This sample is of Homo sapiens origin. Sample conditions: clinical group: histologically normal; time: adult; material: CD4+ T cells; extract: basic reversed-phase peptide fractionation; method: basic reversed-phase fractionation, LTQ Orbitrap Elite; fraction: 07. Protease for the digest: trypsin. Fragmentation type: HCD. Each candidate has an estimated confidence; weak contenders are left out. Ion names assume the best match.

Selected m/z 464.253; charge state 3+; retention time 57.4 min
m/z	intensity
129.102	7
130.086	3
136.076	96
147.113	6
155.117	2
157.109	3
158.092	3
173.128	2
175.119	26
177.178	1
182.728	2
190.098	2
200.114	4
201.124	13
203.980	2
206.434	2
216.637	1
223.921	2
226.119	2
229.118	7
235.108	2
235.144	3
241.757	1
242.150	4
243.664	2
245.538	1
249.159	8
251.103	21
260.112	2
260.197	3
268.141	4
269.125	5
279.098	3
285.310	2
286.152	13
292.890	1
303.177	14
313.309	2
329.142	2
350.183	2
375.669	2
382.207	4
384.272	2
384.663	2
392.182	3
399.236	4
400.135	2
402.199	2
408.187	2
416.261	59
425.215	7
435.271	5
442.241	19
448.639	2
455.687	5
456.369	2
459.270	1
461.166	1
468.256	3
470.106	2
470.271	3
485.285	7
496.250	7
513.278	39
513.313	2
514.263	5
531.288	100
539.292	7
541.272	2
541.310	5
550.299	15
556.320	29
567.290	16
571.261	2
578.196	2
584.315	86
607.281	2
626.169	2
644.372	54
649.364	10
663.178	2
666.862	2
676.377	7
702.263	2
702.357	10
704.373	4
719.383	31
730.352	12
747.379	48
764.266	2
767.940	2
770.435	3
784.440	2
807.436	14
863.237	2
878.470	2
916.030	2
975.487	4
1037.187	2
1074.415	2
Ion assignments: 175.119 is y1, 303.177 is y2, 416.261 is y3, 531.288 is y4, 644.372 is y5, 807.436 is y6, 878.470 is y7, 200.114 is b1, 442.241 is b3, 513.278 is b4, 584.315 is b5, 747.379 is b6, 975.487 is b8, 157.109 is y1-H2O, 158.092 is y1-NH3, 286.152 is y2-NH3, 399.236 is y3-NH3, 514.263 is y4-NH3, 425.215 is b3-NH3, 496.250 is b4-NH3, 567.290 is b5-NH3, 730.352 is b6-NH3, 485.285 is a4, 556.320 is a5, 719.383 is a6, 201.124 is internal LD-CO, 229.118 is internal LD, 235.108 is internal AY, 242.150 is internal LQ, 392.182 is internal YLD, 136.076 is Y immonium
Candidates:
#1 [Carbamyl]-RLEAAYLDLQR, 0.99
Modified residues: carbamylation on the N-terminus
Elemental formula: C60H99N19O19
Calculated mass: 1389.7365 Da
Protein match: Tubulin-specific chaperone A (TBCA, O75347)
Taxon: Homo sapiens
Observed mass: 1389.737 Da